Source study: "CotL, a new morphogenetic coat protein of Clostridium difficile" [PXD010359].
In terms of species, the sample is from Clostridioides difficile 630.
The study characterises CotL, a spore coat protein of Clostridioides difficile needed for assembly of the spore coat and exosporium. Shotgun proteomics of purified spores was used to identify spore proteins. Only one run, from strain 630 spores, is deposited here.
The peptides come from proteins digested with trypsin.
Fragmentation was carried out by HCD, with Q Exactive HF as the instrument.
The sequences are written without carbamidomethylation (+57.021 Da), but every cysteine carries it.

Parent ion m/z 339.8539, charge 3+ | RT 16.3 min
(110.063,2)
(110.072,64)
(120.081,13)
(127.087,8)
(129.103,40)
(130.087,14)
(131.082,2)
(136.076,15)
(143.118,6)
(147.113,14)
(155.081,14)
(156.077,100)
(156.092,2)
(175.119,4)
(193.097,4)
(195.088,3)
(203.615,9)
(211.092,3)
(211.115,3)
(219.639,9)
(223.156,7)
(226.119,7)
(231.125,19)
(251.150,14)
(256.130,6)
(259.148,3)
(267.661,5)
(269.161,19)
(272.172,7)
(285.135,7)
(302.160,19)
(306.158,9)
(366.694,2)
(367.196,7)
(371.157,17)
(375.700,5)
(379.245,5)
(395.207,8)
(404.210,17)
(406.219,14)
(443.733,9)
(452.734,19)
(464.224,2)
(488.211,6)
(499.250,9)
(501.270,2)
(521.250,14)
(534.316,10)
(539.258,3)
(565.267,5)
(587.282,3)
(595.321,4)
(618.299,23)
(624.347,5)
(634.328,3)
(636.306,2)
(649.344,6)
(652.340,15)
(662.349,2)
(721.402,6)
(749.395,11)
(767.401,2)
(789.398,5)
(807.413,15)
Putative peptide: IPGTDKHIH
Assignment confidence: near certain
Lower-ranked matches: none
Molecular formula: C45H72N14O13
Precursor error: -0.4 ppm
From protein: YmaF family (CD630_36200, Q181M3)
Protein positions: 87-95
Precursor neutral mass: 1016.540 Da
Specificity: one end was not made by the enzyme
Order not fixed by the main ion series: none
Marked peaks:
(110.063,2) <?>
(110.072,64) <imm H>
(120.081,13) <?>
(127.087,8) <int(PG-CO)>
(129.103,40) <?>
(130.087,14) <?>
(131.082,2) <?>
(136.076,15) <?>
(143.118,6) <?>
(147.113,14) <?>
(155.081,14) <int(PG)>
(156.077,100) <y1>
(156.092,2) <?>
(175.119,4) <?>
(193.097,4) <?>
(195.088,3) <?>
(203.615,9) <y3^2+>
(211.092,3) <?>
(211.115,3) <?>
(219.639,9) <?>
(223.156,7) <?>
(226.119,7) <?>
(231.125,19) <?>
(251.150,14) <y2-H2O>
(256.130,6) <int(PGT)>
(259.148,3) <y4-NH3^2+>
(267.661,5) <y4^2+>
(269.161,19) <y2>
(272.172,7) <?>
(285.135,7) <?>
(302.160,19) <y8^3+>
(306.158,9) <?>
(366.694,2) <?>
(367.196,7) <?>
(371.157,17) <int(PGTD)>
(375.700,5) <y6^2+>
(379.245,5) <int(KHI)>
(395.207,8) <y7-H2O^2+>
(404.210,17) <y7^2+>
(406.219,14) <y3>
(443.733,9) <y8-H2O^2+>
(452.734,19) <y8^2+>
(464.224,2) <?>
(488.211,6) <?>
(499.250,9) <int(PGTDK)>
(501.270,2) <?>
(521.250,14) <?>
(534.316,10) <y4>
(539.258,3) <?>
(565.267,5) <?>
(587.282,3) <?>
(595.321,4) <?>
(618.299,23) <?>
(624.347,5) <?>
(634.328,3) <?>
(636.306,2) <?>
(649.344,6) <y5>
(652.340,15) <?>
(662.349,2) <?>
(721.402,6) <a7>
(749.395,11) <b7>
(767.401,2) <?>
(789.398,5) <y7-H2O>
(807.413,15) <y7>